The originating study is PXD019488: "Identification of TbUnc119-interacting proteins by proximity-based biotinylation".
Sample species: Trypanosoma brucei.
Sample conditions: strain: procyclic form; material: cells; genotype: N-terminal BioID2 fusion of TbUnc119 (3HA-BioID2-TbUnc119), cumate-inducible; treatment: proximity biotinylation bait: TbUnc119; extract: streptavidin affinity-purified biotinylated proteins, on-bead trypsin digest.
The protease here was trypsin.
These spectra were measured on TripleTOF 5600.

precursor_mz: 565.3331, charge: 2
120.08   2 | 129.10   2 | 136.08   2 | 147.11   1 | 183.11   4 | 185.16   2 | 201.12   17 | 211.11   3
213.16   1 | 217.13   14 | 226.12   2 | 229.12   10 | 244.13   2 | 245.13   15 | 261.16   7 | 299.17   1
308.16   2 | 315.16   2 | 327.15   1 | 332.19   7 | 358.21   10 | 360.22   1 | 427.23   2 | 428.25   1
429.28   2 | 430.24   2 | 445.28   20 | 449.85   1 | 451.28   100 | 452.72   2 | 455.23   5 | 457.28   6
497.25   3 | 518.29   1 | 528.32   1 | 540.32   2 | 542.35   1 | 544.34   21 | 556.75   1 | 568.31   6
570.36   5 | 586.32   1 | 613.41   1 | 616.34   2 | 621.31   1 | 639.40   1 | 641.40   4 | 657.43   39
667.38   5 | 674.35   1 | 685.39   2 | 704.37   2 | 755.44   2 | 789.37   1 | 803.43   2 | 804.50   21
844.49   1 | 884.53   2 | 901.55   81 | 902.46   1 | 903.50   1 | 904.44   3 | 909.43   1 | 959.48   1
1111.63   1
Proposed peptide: EVPFLVLANK (0.99)
PTMs: none; Chemical formula: C54H88N12O14; Share of listed intensity explained: 89%; Cleavages seen: 8 of 9; Protein's organism: Trypanosoma brucei; Stretches of unproven order: E1-V2
Explained peaks: imm F (120.08); y1-18 (129.10); y1 (147.11); int LV-28 (185.16); a2 (201.12); b2-18 (211.11); int LV (213.16); int PF-28 (217.13); b2 (229.12); y2-17 (244.13); int PF (245.13); y2 (261.16); b3-18 (308.16); y3-17 (315.16); y3 (332.19); int PFL (358.21); y4-17 (428.25); y4 (445.28); y8^2 (451.28); b4-18 (455.23); int VPFL (457.28); y5 (544.34); b5-18 (568.31); int PFLVL (570.36); b5 (586.32); int PFLVLA (641.40); y6 (657.43); b6-18 (667.38); b6 (685.39); y7 (804.50); y8-17 (884.53); y8 (901.55)